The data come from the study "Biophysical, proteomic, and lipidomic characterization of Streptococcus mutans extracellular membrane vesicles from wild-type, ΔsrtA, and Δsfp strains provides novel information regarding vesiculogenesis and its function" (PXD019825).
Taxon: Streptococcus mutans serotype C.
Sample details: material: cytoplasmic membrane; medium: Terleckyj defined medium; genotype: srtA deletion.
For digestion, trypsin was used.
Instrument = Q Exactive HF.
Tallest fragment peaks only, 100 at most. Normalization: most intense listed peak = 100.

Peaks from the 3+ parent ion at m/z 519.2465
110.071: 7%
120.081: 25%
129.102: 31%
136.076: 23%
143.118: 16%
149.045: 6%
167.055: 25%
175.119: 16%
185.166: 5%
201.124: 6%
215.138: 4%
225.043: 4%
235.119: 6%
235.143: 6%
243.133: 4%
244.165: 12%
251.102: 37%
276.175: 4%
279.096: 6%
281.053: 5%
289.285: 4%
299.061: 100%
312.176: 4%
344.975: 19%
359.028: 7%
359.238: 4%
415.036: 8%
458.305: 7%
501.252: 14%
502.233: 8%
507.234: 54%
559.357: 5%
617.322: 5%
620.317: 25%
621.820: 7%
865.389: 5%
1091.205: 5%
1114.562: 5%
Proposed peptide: DYIEGLNMLSNMR - fairly high, 90%
Mods: none | Matched intensity: 30% | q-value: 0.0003
Peak annotations: 136.076 Y immonium, 175.119 y1+, 251.102 a2+, 279.096 b2+, 507.234 y4+, 620.317 y5+